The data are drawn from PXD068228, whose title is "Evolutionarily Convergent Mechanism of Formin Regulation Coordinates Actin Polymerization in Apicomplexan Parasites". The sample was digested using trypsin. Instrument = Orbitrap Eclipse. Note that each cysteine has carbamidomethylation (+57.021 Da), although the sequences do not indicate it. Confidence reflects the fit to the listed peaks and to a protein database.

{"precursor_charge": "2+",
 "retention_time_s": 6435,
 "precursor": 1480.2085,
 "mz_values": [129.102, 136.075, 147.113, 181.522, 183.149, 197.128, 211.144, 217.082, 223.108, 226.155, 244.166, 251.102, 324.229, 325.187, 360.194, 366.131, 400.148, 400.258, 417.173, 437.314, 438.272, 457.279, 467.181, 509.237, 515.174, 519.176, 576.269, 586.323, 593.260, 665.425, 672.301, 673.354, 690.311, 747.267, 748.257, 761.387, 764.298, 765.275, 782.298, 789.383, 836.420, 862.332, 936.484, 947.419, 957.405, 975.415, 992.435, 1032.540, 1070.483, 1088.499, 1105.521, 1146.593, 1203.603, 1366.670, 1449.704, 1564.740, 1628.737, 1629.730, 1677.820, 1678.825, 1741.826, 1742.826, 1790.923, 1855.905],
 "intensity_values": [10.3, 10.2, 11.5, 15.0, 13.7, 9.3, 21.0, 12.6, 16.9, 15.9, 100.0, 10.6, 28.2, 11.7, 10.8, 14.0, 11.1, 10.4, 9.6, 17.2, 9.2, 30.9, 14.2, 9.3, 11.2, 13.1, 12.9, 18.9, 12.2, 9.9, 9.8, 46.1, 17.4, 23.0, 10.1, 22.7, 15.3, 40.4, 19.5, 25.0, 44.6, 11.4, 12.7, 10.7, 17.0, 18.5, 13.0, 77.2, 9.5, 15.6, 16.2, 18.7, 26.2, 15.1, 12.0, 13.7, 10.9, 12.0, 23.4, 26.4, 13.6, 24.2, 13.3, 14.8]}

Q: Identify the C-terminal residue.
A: Lysine, K.

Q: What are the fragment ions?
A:
| m/z | ion |
|---|---|
| 129.102 | y1-18 |
| 136.075 | Imm-Y |
| 147.113 | y1 |
| 183.149 | internal-PL-28 |
| 197.128 | internal-PV |
| 211.144 | internal-PL |
| 217.082 | internal-DT |
| 223.108 | a2 |
| 226.155 | y2-18 |
| 244.166 | y2 |
| 251.102 | b2 |
| 324.229 | internal-PLL |
| 325.187 | internal-NPL |
| 360.194 | internal-PVY |
| 366.131 | b3 |
| 400.258 | y4 |
| 417.173 | internal-TSNN |
| 437.314 | internal-PLLI |
| 438.272 | internal-NPLL |
| 457.279 | y5 |
| 467.181 | b4 |
| 576.269 | internal-PVYSE |
| 586.323 | y6 |
| 665.425 | internal-PLLILD |
| 673.354 | y7 |
| 765.275 | b7-17 |
| 782.298 | b7 |
| 836.420 | y8 |
| 862.332 | b8-17 |
| 975.415 | b9-17 |
| 992.435 | b9 |
| 1032.540 | y10 |
| 1088.499 | b10-17 |
| 1105.521 | b10 |
| 1146.593 | y11 |
| 1203.603 | y12 |
| 1366.670 | y13 |
| 1449.704 | y14-64 |
| 1564.740 | y15-64 |
| 1628.737 | y15 |
| 1629.730 | y15 isotope |
| 1677.820 | y16-64 |
| 1678.825 | y16-64 isotope |
| 1741.826 | y16 |
| 1742.826 | y16 isotope |

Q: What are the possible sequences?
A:
- SYDTSNNPLLILDM(ox)YGNPVYSEGGVPK [almost certain, 99%]